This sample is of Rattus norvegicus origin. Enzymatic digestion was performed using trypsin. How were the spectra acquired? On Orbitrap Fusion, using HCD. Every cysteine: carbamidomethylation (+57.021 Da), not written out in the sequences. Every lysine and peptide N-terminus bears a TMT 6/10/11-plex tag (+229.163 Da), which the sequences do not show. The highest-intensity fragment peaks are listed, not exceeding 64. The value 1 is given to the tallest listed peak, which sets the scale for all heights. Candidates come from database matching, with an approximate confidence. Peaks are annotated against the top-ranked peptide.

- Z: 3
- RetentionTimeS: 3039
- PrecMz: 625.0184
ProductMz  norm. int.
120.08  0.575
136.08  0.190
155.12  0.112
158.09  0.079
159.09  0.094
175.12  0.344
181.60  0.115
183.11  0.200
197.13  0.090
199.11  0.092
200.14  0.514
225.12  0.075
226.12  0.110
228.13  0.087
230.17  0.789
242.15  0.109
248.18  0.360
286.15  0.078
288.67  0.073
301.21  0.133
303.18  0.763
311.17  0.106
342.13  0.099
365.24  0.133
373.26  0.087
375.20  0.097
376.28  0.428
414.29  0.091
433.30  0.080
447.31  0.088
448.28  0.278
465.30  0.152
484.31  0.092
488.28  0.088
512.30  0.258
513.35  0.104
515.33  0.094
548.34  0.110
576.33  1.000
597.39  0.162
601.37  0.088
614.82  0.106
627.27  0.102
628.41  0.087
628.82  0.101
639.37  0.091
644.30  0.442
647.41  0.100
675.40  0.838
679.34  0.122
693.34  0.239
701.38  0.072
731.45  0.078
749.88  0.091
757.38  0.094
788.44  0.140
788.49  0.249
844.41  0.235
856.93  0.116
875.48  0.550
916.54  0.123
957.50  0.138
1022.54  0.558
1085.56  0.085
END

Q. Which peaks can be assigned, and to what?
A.
  175.12 y1
  303.18 y2
  644.30 y5
  757.38 y6
  844.41 y7
  957.50 y8
  1085.56 y9
  301.21 b1
  448.28 b2
  576.33 b3
  675.40 b4
  788.49 b5
  916.54 b6
  158.09 y1-NH3
  286.15 y2-NH3
  627.27 y5-NH3
  548.34 a3
  647.41 a4
  200.14 internal QV-CO
  228.13 internal QV
  242.15 internal IQ
  342.13 internal PED
  375.20 internal FQV
  120.08 imm(F)
  230.17 tag ion

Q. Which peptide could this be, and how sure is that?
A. AFQVIQLSLPEDQR (prob. 99%)

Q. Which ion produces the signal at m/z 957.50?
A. It is y8 at m/z 957.50: the last 8 residues (LSLPEDQR), charge 1+.

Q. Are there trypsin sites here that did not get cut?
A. No.

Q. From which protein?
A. Follistatin-like 5 (Fstl5, A0A096MK67), residues 241 to 254 (shared; other genes: 1).

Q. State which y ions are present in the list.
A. y1, y2, y5, y6, y7, y8 and y9.